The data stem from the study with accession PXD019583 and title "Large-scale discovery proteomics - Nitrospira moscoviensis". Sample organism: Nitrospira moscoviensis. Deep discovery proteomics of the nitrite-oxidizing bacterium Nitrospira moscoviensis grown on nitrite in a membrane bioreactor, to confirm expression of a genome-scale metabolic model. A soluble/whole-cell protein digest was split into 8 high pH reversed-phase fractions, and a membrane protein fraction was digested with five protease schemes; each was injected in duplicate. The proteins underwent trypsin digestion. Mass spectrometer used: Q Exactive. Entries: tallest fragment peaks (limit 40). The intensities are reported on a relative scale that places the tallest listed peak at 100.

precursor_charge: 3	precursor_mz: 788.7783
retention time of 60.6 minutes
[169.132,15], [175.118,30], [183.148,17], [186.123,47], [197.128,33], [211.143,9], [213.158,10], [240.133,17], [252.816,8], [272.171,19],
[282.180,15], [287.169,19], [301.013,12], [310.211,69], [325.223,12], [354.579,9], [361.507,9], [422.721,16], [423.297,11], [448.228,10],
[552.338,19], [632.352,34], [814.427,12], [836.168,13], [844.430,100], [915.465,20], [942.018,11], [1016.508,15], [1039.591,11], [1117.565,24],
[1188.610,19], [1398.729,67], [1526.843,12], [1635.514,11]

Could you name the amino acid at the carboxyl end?
R (arginine).

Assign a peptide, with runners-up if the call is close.
TGKPVLIEKPLATTAPDALAMAR
Estimated confidence: secure, 99%

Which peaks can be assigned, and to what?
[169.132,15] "internal PV-CO", [175.118,30] "y1", [183.148,17] "internal PL-CO", [186.123,47] "internal GK", [197.128,33] "internal PV", [211.143,9] "internal PL", [213.158,10] "internal VL", [240.133,17] "unknown", [252.816,8] "unknown", [272.171,19] "unknown",
[282.180,15] "internal PLA", [287.169,19] "b3", [301.013,12] "unknown", [310.211,69] "internal PVL", [325.223,12] "internal KPV", [354.579,9] "unknown", [361.507,9] "unknown", [422.721,16] "y8 2+", [423.297,11] "internal PVLI", [448.228,10] "y4",
[552.338,19] "internal PVLIE", [632.352,34] "y6", [814.427,12] "unknown", [836.168,13] "unknown", [844.430,100] "y8", [915.465,20] "y9", [942.018,11] "unknown", [1016.508,15] "y10", [1039.591,11] "y20 2+", [1117.565,24] "y11",
[1188.610,19] "y12", [1398.729,67] "y14", [1526.843,12] "y15", [1635.514,11] "unknown"

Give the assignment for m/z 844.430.
m/z 844.430 is assigned as y8, that is, the last 8 residues (PDALAMAR), charge 1+.

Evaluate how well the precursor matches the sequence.
The theoretical value, m/z 788.7822, yields a relative error of -4.9 ppm.

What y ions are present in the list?
y1, y4, y6, y8, y9, y10, y11, y12, y14, y15 and y20.

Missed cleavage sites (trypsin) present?
None.